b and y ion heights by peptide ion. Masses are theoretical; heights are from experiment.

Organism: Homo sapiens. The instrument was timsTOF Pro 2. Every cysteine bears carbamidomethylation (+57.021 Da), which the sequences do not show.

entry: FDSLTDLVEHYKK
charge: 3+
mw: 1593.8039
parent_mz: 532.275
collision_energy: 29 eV
peakList:
  - [263.103, 74.8, "b2"]
  - [350.135, 72.3, "b3"]
  - [438.271, 52.9, "y3"]
  - [566.803, 100.0, "y9^2"]
  - [575.330, 44.1, "y4"]
  - [623.346, 52.9, "y10^2"]
  - [666.862, 95.0, "y11^2"]
  - [679.293, 50.4, "b6"]
  - [704.373, 58.4, "y5"]
  - [724.375, 65.5, "y12^2"]
  - [803.441, 50.4, "y6"]
  - [916.525, 37.4, "y7"]
  - [1132.600, 31.1, "y9"]

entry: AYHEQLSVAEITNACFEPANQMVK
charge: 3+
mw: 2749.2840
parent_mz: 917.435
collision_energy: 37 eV
peakList:
  - [246.181, 1.9, "y2"]
  - [253.144, 5.3, "y4^2"]
  - [372.167, 3.7, "b3"]
  - [377.222, 13.7, "y3"]
  - [394.210, 0.8, "y7^2"]
  - [458.731, 11.9, "y8^2"]
  - [464.730, 11.7, "b8^2"]
  - [500.248, 15.2, "b9^2"]
  - [501.209, 7.5, "b4"]
  - [505.280, 31.1, "y4"]
  - [532.266, 10.3, "y9^2"]
  - [564.770, 26.3, "b10^2"]
  - [612.281, 19.9, "y10^2"]
  - [619.323, 18.2, "y5"]
  - [621.312, 23.3, "b11^2"]
  - [629.268, 6.3, "b5"]
  - [647.800, 22.3, "y11^2"]
  - [671.836, 20.6, "b12^2"]
  - [690.360, 2.7, "y6"]
  - [704.821, 6.4, "y12^2"]
  - [728.857, 19.1, "b13^2"]
  - [742.352, 11.8, "b6"]
  - [755.345, 9.6, "y13^2"]
  - [764.376, 40.3, "b14^2"]
  - [787.413, 100.0, "y7"]
  - [811.887, 9.4, "y14^2"]
  - [829.384, 4.3, "b7"]
  - [844.391, 15.2, "b15^2"]
  - [876.408, 9.7, "y15^2"]
  - [911.927, 12.1, "y16^2"]
  - [916.456, 46.3, "y8"]
  - [917.925, 13.5, "b16^2"]
  - [928.452, 2.2, "b8"]
  - [982.446, 29.5, "b17^2"]
  - [999.489, 13.7, "b9"]
  - [1004.977, 7.0, "y18^2"]
  - [1063.524, 29.5, "y9"]
  - [1123.513, 7.4, "b20^2"]
  - [1125.548, 6.1, "y20^2"]
  - [1128.532, 22.6, "b10"]
  - [1187.542, 5.4, "b21^2"]
  - [1190.070, 6.6, "y21^2"]
  - [1223.555, 13.4, "y10"]
  - [1241.616, 8.7, "b11"]
  - [1253.062, 7.0, "b22^2"]
  - [1294.592, 7.6, "y11"]
  - [1302.597, 10.1, "b23^2"]
  - [1342.664, 6.5, "b12"]
  - [1408.635, 4.6, "y12"]
  - [1456.707, 9.4, "b13"]
  - [1509.682, 3.2, "y13"]
  - [1527.744, 4.3, "b14"]
  - [1622.766, 6.5, "y14"]

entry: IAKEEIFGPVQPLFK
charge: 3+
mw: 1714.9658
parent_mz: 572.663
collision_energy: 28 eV
peakList:
  - [414.753, 88.1, "y7^2"]
  - [416.234, 74.2, "b7^2"]
  - [443.263, 55.7, "y8^2"]
  - [444.745, 58.7, "b8^2"]
  - [493.271, 85.1, "b9^2"]
  - [504.318, 78.9, "y4"]
  - [516.797, 85.5, "y9^2"]
  - [571.309, 66.0, "b5"]
  - [632.377, 40.2, "y5"]
  - [684.393, 53.1, "b6"]
  - [731.445, 59.8, "y6"]
  - [766.430, 100.0, "y13^2"]
  - [828.498, 55.2, "y7"]
  - [831.461, 48.5, "b7"]
  - [885.519, 96.4, "y8"]
  - [888.483, 54.1, "b8"]
  - [985.535, 32.5, "b9"]
  - [1032.588, 75.2, "y9"]

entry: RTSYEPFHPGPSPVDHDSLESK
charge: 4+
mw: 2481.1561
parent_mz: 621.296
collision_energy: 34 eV
peakList:
  - [234.145, 40.4, "y2"]
  - [408.198, 8.6, "y7^2"]
  - [441.211, 35.6, "b7^2"]
  - [465.712, 62.0, "y8^2"]
  - [476.271, 17.1, "y4"]
  - [508.251, 58.8, "b4"]
  - [509.741, 43.7, "b8^2"]
  - [563.304, 26.4, "y5"]
  - [563.772, 26.9, "y10^2"]
  - [586.778, 27.8, "b10^2"]
  - [637.294, 100.0, "b5"]
  - [655.815, 23.6, "y12^2"]
  - [678.330, 43.3, "y6"]
  - [678.820, 30.6, "b12^2"]
  - [684.326, 31.3, "y13^2"]
  - [732.852, 52.2, "y14^2"]
  - [734.347, 1.8, "b6"]
  - [776.881, 24.4, "b14^2"]
  - [815.389, 24.4, "y7"]
  - [834.394, 27.2, "b15^2"]
  - [881.415, 87.0, "b7"]
  - [930.416, 24.5, "y8"]
  - [1018.474, 16.0, "b8"]
  - [1029.485, 12.5, "y9"]
  - [1126.537, 20.6, "y10"]
  - [1213.570, 8.2, "y11"]

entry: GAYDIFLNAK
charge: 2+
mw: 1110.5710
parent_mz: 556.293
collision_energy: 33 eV
peakList:
  - [332.193, 40.4, "y3"]
  - [407.156, 100.0, "b4"]
  - [445.277, 52.6, "y4"]
  - [520.240, 38.8, "b5"]
  - [592.345, 80.8, "y5"]
  - [705.429, 67.3, "y6"]
  - [820.456, 84.3, "y7"]
  - [965.473, 23.4, "b9"]
  - [983.520, 20.5, "y8"]

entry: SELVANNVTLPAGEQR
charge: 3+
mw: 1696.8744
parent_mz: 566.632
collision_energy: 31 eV
peakList:
  - [217.082, 12.6, "b2"]
  - [303.178, 25.5, "y2"]
  - [329.169, 24.6, "y6^2"]
  - [330.166, 16.3, "b3"]
  - [429.234, 12.9, "b4"]
  - [489.242, 10.7, "y4"]
  - [500.271, 24.6, "b5"]
  - [560.279, 17.5, "y5"]
  - [614.314, 11.5, "b6"]
  - [657.331, 100.0, "y6"]
  - [728.357, 40.4, "b7"]
  - [770.416, 16.7, "y7"]
  - [827.426, 13.8, "b8"]
  - [871.463, 13.2, "y8"]
  - [928.473, 15.8, "b9"]
  - [970.532, 9.0, "y9"]
  - [1084.575, 8.6, "y10"]
  - [1198.617, 10.5, "y11"]

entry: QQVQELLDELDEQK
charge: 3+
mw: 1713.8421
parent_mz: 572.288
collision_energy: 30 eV
peakList:
  - [404.214, 45.4, "y3"]
  - [484.251, 51.9, "b4"]
  - [519.241, 72.7, "y4"]
  - [613.294, 100.0, "b5"]
  - [616.306, 46.3, "y10^2"]
  - [632.325, 91.7, "y5"]
  - [726.378, 70.4, "b6"]
  - [761.368, 38.0, "y6"]
  - [839.462, 48.1, "b7"]
  - [876.395, 67.6, "y7"]
  - [989.479, 77.3, "y8"]

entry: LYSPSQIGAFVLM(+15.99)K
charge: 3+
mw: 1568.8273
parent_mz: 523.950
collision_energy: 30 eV
peakList:
  - [364.187, 87.3, "b3"]
  - [653.369, 75.4, "y5"]
  - [676.330, 89.7, "b6"]
  - [724.406, 100.0, "y6"]
  - [781.428, 55.6, "y7"]

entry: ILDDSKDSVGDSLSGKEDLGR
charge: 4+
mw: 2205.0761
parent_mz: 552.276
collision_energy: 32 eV
peakList:
  - [345.224, 67.0, "y3"]
  - [387.709, 89.3, "y7^2"]
  - [437.711, 62.1, "b8^2"]
  - [460.251, 64.7, "y4"]
  - [531.283, 100.0, "y10^2"]
  - [544.261, 12.6, "b5"]
  - [588.796, 72.4, "y11^2"]
  - [589.294, 43.7, "y5"]
  - [666.841, 49.8, "y13^2"]
  - [710.357, 47.9, "y14^2"]
  - [717.389, 60.9, "y6"]
  - [767.871, 67.0, "y15^2"]
  - [774.410, 83.5, "y7"]
  - [831.918, 57.9, "y16^2"]
  - [861.442, 73.2, "y8"]
  - [973.484, 19.9, "b9"]
  - [1016.490, 26.4, "b20^2"]
  - [1061.559, 18.4, "y10"]
  - [1176.585, 19.9, "y11"]
  - [1233.607, 42.9, "y12"]
  - [1419.707, 49.4, "y14"]

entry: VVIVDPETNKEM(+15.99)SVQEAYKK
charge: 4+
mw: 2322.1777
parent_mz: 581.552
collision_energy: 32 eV
peakList:
  - [275.208, 25.1, "y2"]
  - [438.271, 23.8, "y3"]
  - [509.308, 25.4, "y4"]
  - [526.324, 40.0, "b5"]
  - [638.351, 74.4, "y5"]
  - [678.845, 31.0, "y11^2"]
  - [686.345, 44.9, "b12^2"]
  - [752.419, 15.4, "b7"]
  - [766.409, 23.1, "y6"]
  - [786.390, 49.7, "y13^2"]
  - [843.424, 30.5, "b15^2"]
  - [850.912, 56.9, "y14^2"]
  - [865.478, 26.9, "y7"]
  - [899.438, 100.0, "y15^2"]
  - [952.510, 3.1, "y8"]
  - [956.951, 38.2, "y16^2"]
  - [1006.486, 35.1, "y17^2"]

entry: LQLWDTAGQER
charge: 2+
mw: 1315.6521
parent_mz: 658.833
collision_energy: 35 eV
peakList:
  - [242.150, 58.8, "b2"]
  - [304.162, 9.1, "y2"]
  - [355.234, 42.3, "b3"]
  - [432.220, 9.5, "y3"]
  - [489.242, 29.3, "y4"]
  - [541.313, 14.9, "b4"]
  - [560.279, 35.1, "y5"]
  - [656.340, 7.9, "b5"]
  - [661.326, 49.2, "y6"]
  - [757.388, 4.9, "b6"]
  - [776.353, 96.9, "y7"]
  - [828.425, 5.8, "b7"]
  - [885.446, 8.3, "b8"]
  - [962.433, 100.0, "y8"]
  - [1013.505, 4.1, "b9"]
  - [1075.517, 48.5, "y9"]
  - [1142.548, 5.4, "b10"]
  - [1203.575, 5.8, "y10"]

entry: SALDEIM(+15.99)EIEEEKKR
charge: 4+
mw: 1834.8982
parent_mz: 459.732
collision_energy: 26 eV
peakList:
  - [431.309, 70.1, "y3"]
  - [516.230, 95.8, "b5"]
  - [530.785, 80.5, "y8^2"]
  - [560.352, 79.9, "y4"]
  - [689.394, 100.0, "y5"]
  - [782.880, 83.5, "y12^2"]
  - [818.437, 72.0, "y6"]
  - [931.521, 60.4, "y7"]

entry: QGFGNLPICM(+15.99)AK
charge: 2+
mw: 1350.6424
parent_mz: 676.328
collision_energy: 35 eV
peakList:
  - [333.156, 20.7, "b3"]
  - [365.185, 28.2, "y3"]
  - [390.177, 10.3, "b4"]
  - [504.220, 12.7, "b5"]
  - [525.216, 14.1, "y4"]
  - [617.304, 8.6, "b6"]
  - [638.300, 13.2, "y5"]
  - [714.357, 16.6, "b7"]
  - [735.353, 100.0, "y6"]
  - [848.437, 12.9, "y7"]
  - [962.480, 14.4, "y8"]
  - [1019.501, 12.5, "y9"]
  - [1166.570, 14.8, "y10"]
  - [1205.544, 9.6, "b11"]
  - [1223.591, 9.4, "y11"]